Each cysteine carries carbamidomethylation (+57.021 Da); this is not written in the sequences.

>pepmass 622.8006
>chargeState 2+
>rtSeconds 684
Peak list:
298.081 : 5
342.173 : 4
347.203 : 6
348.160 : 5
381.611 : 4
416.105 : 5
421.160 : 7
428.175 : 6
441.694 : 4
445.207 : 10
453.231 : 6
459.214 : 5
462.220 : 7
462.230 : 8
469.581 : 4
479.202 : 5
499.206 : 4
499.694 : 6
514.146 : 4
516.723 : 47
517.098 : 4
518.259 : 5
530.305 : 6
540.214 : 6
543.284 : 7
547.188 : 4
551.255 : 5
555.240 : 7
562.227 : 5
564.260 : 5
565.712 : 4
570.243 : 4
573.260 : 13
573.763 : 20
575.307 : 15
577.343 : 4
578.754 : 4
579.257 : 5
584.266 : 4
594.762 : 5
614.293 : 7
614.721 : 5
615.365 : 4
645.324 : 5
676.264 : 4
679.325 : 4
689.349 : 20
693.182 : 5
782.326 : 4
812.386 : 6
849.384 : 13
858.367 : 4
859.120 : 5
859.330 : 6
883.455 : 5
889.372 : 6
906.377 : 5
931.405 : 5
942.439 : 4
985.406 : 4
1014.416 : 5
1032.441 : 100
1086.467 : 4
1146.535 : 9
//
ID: VIGS(-18.01)GCNLDTAR
ID confidence: 0.85
Calculated mass: 1243.5979 Da
Cleavages seen: 7 of 11
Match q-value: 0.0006
Order not shown by the fragments: G3-G5, T10-R12
Peak annotations: 347.20 y3 +TAR, 462.23 y4 +D, 575.31 y5 +L, 689.35 y6 +N, 849.38 y7 +C, 1032.44 y10 +GS(-18.01)G, 516.72 y10 2+, 573.26 y11 2+ +I, 445.21 y4-NH3, 889.37 y8-NH3, 479.20 y9-H2O 2+, 1014.42 y10-H2O, 564.26 y11-H2O 2+, 614.29 precursor-NH3 2+

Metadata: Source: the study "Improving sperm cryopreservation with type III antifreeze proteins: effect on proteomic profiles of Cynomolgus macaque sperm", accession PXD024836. Recorded for this sample: organism: Macaca fascicularis; material: sperm. The proteins were cleaved with trypsin. For these measurements the instrument was timsTOF Pro.